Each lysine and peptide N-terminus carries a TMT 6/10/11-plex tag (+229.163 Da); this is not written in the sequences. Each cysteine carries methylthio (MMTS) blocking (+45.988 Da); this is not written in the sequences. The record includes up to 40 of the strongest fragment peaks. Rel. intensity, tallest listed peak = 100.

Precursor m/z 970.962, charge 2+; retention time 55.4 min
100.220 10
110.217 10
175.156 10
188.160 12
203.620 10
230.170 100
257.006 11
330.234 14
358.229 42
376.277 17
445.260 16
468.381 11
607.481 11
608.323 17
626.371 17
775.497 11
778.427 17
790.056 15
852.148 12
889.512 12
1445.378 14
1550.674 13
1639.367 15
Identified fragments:
* 376.277 = y1
* 626.371 = y3
* 358.229 = b1
* 445.260 = b2
* 608.323 = b3
* 778.427 = b5
* 330.234 = a1
* 230.170 = tag ion
Plausible peptides:
- QSYGLEDGSCSYK: 99%
Bonds covered: 6 of 12 | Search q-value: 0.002 | Source protein: Heteroous nuclear ribonucleoprotein L (HNRNPL, G1U3I5) | Residues: 460-472 | Protein's organism: Oryctolagus cuniculus | Observed mass: 1939.909 Da

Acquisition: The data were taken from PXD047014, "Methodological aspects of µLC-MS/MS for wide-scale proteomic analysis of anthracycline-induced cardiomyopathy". The biological source of the sample is Oryctolagus cuniculus. Sample details: strain: New Zealand White; material: left ventricular myocardium; tmt channels: daunorubicin-treated and saline control, 3 animals each. Enzymatic digestion was performed using trypsin. Fragmentation: HCD; instrument: Q Exactive.